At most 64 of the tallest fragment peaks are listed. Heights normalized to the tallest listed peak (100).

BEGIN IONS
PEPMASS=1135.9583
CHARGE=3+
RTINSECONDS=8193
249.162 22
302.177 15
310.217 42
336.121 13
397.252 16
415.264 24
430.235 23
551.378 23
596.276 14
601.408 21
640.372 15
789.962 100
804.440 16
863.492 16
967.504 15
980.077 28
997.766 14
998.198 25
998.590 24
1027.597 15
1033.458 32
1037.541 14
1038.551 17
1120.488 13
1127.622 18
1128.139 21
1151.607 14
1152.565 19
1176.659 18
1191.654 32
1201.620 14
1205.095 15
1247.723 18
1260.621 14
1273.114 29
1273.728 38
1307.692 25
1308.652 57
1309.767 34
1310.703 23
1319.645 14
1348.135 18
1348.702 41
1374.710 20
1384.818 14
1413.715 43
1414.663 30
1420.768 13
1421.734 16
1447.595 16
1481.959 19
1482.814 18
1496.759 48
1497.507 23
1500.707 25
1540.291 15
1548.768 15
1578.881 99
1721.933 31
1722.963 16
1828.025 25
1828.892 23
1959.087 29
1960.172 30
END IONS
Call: LTISPDYAYGATGHPGIIPPHATLVFDVELLK
Match probability: 60%
Not ruled out: something else (confidence 40%)
Measured neutral mass: 3404.853 Da
Peak annotations: y(14) 2+ at 789.962 | y(14) at 1578.881 | b(3)-H2O at 310.217 | y(23) 2+ at 1191.654 | y(18) 2+ at 980.077 | b(11) at 1152.565 | y(21) 2+ at 1127.622 | y(11) at 1247.723 | y(7) at 863.492 | b(4)-H2O at 397.252

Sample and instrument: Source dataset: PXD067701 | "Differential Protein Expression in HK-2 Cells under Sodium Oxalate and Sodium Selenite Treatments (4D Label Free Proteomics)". The specimen is from Homo sapiens. Conditions of this sample: strain: HK-2; material: cells; treatment: sodium oxalate. The digestion used trypsin. Fragmentation by HCD; spectra measured on Q Exactive.